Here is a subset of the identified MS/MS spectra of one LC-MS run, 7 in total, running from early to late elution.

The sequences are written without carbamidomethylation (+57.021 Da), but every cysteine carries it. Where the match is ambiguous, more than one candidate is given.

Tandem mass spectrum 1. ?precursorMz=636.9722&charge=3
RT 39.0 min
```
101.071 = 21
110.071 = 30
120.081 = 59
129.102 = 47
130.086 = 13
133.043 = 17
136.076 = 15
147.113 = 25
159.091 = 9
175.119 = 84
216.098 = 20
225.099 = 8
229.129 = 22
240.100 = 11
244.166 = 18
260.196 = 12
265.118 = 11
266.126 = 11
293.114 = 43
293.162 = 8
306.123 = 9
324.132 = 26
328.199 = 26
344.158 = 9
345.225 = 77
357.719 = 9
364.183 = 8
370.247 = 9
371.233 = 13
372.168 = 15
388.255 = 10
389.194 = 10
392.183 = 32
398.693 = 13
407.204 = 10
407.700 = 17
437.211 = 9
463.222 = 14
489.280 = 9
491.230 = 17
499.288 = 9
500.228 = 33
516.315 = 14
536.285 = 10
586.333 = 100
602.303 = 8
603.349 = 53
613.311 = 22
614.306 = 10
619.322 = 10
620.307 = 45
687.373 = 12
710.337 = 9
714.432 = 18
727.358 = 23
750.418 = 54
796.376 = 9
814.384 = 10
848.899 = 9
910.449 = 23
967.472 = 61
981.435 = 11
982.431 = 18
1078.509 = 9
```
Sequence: FSHQLNSQGCFSQQIK [0.99]
What each peak is:
m/z 147.113: y1
m/z 260.196: y2
m/z 388.255: y3
m/z 516.315: y4
m/z 603.349: y5
m/z 750.418: y6
m/z 910.449: y7
m/z 967.472: y8
m/z 372.168: b3
m/z 500.228: b4
m/z 613.311: b5
m/z 727.358: b6
m/z 364.183: b6²⁺
m/z 814.384: b7
m/z 407.700: b7²⁺
m/z 129.102: y1-H2O
m/z 130.086: y1-NH3
m/z 370.247: y3-H2O
m/z 371.233: y3-NH3
m/z 499.288: y4-NH3
m/z 1078.509: y9-NH3
m/z 710.337: b6-NH3
m/z 796.376: b7-H2O
m/z 398.693: b7-H2O²⁺
m/z 982.431: b9-NH3
m/z 491.230: b9-H2O²⁺
m/z 216.098: int SQ
m/z 225.099: int SH
m/z 266.126: int HQ
m/z 344.158: int SQQ
m/z 101.071: immonium Q
m/z 110.071: immonium H
m/z 120.081: immonium F
m/z 133.043: immonium C(cam)

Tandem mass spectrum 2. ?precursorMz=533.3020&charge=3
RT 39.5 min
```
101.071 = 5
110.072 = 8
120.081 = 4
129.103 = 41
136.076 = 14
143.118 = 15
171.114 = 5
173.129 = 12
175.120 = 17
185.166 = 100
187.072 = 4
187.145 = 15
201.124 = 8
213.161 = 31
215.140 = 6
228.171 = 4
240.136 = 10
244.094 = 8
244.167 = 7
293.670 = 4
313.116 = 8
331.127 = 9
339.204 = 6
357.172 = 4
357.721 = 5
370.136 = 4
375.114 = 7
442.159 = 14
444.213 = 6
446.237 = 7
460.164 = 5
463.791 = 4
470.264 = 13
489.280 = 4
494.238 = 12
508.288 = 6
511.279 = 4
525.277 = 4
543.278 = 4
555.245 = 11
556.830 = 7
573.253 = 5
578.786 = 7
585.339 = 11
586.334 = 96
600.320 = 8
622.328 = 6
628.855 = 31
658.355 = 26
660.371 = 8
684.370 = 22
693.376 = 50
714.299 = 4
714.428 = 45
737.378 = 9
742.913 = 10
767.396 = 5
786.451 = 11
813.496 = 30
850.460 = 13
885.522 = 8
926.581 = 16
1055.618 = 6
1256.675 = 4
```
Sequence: LDLSENTIQAIPRK [0.85]; LDLSENITQAIPRK [0.05]
Two adjacent residues could be the other way round.
What each peak is (best match):
m/z 926.581: y8
m/z 463.791: y8²⁺
m/z 585.339: y10²⁺
m/z 628.855: y11²⁺
m/z 742.913: y13²⁺
m/z 129.103: y1-H2O
m/z 201.124: a2
m/z 101.071: immonium Q

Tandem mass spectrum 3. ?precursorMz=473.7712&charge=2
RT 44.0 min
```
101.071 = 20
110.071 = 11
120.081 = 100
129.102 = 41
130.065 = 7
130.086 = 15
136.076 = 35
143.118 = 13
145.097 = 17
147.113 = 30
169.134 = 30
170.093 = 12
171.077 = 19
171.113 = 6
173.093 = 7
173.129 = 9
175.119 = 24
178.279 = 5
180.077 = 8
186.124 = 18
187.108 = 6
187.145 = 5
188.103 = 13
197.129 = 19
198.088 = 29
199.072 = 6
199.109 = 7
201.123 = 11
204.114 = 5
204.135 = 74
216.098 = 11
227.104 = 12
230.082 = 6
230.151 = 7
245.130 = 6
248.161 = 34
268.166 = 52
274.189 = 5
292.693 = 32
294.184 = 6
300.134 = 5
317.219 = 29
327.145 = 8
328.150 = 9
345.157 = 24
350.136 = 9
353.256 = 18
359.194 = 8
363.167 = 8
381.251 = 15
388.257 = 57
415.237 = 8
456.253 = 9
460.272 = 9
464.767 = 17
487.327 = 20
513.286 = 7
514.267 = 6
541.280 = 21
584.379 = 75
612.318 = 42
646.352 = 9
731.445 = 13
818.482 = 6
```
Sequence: QSFPVAIGK [0.99]
What each peak is:
m/z 147.113: y1
m/z 204.135: y2
m/z 317.219: y3
m/z 388.257: y4
m/z 487.327: y5
m/z 584.379: y6
m/z 292.693: y6²⁺
m/z 731.445: y7
m/z 818.482: y8
m/z 216.098: b2
m/z 363.167: b3
m/z 129.102: y1-H2O
m/z 130.086: y1-NH3
m/z 186.124: y2-H2O
m/z 187.108: y2-NH3
m/z 198.088: b2-H2O
m/z 199.072: b2-NH3
m/z 345.157: b3-H2O
m/z 541.280: b5-H2O
m/z 612.318: b6-H2O
m/z 101.071: a1
m/z 188.103: a2
m/z 464.767: precursor-H2O²⁺
m/z 143.118: int VA-CO
m/z 169.134: int PV-CO
m/z 171.113: int VA
m/z 197.129: int PV
m/z 245.130: int FP
m/z 268.166: int PVA
m/z 381.251: int PVAI
m/z 415.237: int FPVA
m/z 120.081: immonium F

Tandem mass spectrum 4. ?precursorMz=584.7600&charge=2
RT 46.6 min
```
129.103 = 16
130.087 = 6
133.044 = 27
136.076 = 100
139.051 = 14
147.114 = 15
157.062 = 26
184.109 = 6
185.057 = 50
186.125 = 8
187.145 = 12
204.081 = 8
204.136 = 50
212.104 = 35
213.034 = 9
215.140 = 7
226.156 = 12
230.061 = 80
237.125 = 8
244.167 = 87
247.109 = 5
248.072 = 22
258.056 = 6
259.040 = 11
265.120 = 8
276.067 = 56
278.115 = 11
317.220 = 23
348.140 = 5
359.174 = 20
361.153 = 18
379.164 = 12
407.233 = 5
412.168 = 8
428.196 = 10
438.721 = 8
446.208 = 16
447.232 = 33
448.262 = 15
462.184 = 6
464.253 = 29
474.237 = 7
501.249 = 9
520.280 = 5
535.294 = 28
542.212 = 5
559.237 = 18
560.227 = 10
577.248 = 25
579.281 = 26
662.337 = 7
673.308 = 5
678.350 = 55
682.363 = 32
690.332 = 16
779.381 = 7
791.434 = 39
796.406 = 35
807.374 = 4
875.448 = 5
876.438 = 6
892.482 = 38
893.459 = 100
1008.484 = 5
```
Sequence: CDPNFSMIGK [0.99]
What each peak is:
m/z 147.114: y1
m/z 204.136: y2
m/z 317.220: y3
m/z 448.262: y4
m/z 535.294: y5
m/z 682.363: y6
m/z 796.406: y7
m/z 893.459: y8
m/z 447.232: y8²⁺
m/z 1008.484: y9
m/z 276.067: b2
m/z 129.103: y1-H2O
m/z 130.087: y1-NH3
m/z 186.125: y2-H2O
m/z 779.381: y7-NH3
m/z 875.448: y8-H2O
m/z 876.438: y8-NH3
m/z 438.721: y8-NH3²⁺
m/z 258.056: b2-H2O
m/z 133.044: a1
m/z 248.072: a2
m/z 359.174: int PNF
m/z 446.208: int PNFS
m/z 577.248: int PNFSM
m/z 690.332: int PNFSMI
Likely interfering peptide: GGYTLVDGYPK [z=2] - y2 244.167, b3 278.115, b4 379.164, y3 407.233, y4 464.253, y5 579.281, y6 678.350, y7 791.434, y8 892.482

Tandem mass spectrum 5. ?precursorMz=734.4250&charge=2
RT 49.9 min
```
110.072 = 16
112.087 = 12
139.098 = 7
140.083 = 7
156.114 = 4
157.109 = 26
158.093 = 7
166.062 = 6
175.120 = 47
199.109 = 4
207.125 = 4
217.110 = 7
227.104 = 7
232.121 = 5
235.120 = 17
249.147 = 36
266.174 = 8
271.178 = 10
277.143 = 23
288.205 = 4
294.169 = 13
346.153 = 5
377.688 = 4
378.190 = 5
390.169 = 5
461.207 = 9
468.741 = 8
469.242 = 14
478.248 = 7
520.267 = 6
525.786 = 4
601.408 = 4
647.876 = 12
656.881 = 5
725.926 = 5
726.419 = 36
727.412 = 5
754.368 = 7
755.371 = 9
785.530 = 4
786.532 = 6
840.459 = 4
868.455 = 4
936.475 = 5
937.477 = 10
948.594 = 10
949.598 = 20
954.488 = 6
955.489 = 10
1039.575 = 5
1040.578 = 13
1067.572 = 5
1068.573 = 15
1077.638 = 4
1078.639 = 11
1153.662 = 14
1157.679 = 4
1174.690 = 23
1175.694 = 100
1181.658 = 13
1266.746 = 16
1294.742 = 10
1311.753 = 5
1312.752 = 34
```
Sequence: RHPEYAISLLLR [0.99]
What each peak is:
m/z 175.120: y1
m/z 288.205: y2
m/z 601.408: y5
m/z 785.530: y7
m/z 948.594: y8
m/z 1077.638: y9
m/z 1174.690: y10
m/z 1311.753: y11
m/z 294.169: b2
m/z 520.267: b4
m/z 754.368: b6
m/z 377.688: b6²⁺
m/z 954.488: b8
m/z 1067.572: b9
m/z 157.109: y1-H2O
m/z 158.093: y1-NH3
m/z 271.178: y2-NH3
m/z 277.143: b2-NH3
m/z 936.475: b8-H2O
m/z 468.741: b8-H2O²⁺
m/z 266.174: a2
m/z 1039.575: a9
m/z 390.169: int PEY
m/z 461.207: int PEYA
m/z 110.072: immonium H
m/z 112.087: immonium R-NH3

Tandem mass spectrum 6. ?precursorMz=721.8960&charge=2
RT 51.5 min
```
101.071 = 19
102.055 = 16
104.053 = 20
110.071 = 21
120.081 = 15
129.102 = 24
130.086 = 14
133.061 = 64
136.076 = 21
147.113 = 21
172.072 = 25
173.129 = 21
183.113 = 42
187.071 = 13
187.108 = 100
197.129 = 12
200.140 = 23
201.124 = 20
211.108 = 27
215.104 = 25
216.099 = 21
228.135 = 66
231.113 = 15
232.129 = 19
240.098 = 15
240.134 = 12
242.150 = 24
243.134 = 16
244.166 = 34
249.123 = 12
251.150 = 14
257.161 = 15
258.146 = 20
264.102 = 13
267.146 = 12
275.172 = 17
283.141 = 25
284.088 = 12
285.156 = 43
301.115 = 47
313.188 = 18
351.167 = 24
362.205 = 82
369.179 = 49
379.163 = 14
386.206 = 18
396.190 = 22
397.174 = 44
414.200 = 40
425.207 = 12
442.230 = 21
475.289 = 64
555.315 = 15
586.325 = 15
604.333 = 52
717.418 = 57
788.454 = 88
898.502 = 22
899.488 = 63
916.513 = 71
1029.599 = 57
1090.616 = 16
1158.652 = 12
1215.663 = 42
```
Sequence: LNGEIQALELSQK [0.99]
What each peak is:
m/z 147.113: y1
m/z 275.172: y2
m/z 362.205: y3
m/z 475.289: y4
m/z 604.333: y5
m/z 717.418: y6
m/z 788.454: y7
m/z 916.513: y8
m/z 1029.599: y9
m/z 1215.663: y11
m/z 228.135: b2
m/z 285.156: b3
m/z 414.200: b4
m/z 129.102: y1-H2O
m/z 130.086: y1-NH3
m/z 258.146: y2-NH3
m/z 586.325: y5-H2O
m/z 898.502: y8-H2O
m/z 899.488: y8-NH3
m/z 211.108: b2-NH3
m/z 267.146: b3-H2O
m/z 396.190: b4-H2O
m/z 397.174: b4-NH3
m/z 200.140: a2
m/z 257.161: a3
m/z 386.206: a4
m/z 172.072: int NG
m/z 173.129: int LS-CO
m/z 183.113: int LS-H2O
m/z 187.071: int GE
m/z 201.124: int LS
m/z 216.099: int SQ
m/z 242.150: int IQ
m/z 243.134: int EI
m/z 301.115: int NGE
m/z 313.188: int IQA
m/z 442.230: int EIQA
m/z 101.071: immonium Q
m/z 102.055: immonium E

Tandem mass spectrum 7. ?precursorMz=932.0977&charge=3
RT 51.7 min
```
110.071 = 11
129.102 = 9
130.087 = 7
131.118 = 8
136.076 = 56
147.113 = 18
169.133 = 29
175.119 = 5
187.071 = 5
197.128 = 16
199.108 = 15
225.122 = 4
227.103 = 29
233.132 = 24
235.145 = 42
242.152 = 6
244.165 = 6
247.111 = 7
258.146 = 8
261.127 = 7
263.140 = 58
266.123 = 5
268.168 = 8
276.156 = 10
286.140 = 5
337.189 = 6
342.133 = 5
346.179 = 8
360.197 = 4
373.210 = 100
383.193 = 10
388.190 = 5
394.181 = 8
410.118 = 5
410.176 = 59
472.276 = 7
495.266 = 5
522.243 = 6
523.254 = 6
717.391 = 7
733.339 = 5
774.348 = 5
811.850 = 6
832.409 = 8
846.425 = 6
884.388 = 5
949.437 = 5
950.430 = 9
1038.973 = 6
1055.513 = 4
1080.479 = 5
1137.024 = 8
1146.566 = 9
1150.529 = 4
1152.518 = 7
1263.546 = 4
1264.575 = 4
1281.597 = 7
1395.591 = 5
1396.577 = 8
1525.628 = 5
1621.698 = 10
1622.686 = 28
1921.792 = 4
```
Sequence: YVM[Oxidation]LPVADQNNCVQHYEGSTVPEK [0.90]
What each peak is:
m/z 147.113: y1
m/z 276.156: y2
m/z 373.210: y3
m/z 472.276: y4
m/z 717.391: y7
m/z 846.425: y8
m/z 263.140: b2
m/z 410.176: b3
m/z 523.254: b4
m/z 129.102: y1-H2O
m/z 130.087: y1-NH3
m/z 258.146: y2-H2O
m/z 346.179: b3-CH4SO
m/z 884.388: b15-H2O²⁺
m/z 235.145: a2
m/z 495.266: a4
m/z 169.133: int PV-CO
m/z 187.071: int AD
m/z 197.128: int PV
m/z 199.108: int PE-CO
m/z 227.103: int PE
m/z 233.132: int M[Oxidation]L-CO
m/z 247.111: int VM[Oxidation]
m/z 261.127: int M[Oxidation]L
m/z 266.123: int QH
m/z 268.168: int PVA
m/z 286.140: int VAD
m/z 360.197: int VM[Oxidation]L
m/z 383.193: int PVAD
m/z 110.071: immonium H
m/z 136.076: immonium Y

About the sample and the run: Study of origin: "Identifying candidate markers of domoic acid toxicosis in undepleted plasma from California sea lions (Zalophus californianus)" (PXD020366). Biological source: Zalophus californianus. Re-analysis of undepleted plasma from California sea lions with or without chronic domoic acid toxicosis, to find candidate protein markers of the disease. 31 plasma samples (14 with toxicosis, 17 without) were analysed in randomized order by label-free shotgun proteomics, with a pooled sample as technical replicate. Sample details: material: plasma, undepleted. Protein digestion was performed with trypsin. Instrument = Orbitrap Fusion Lumos.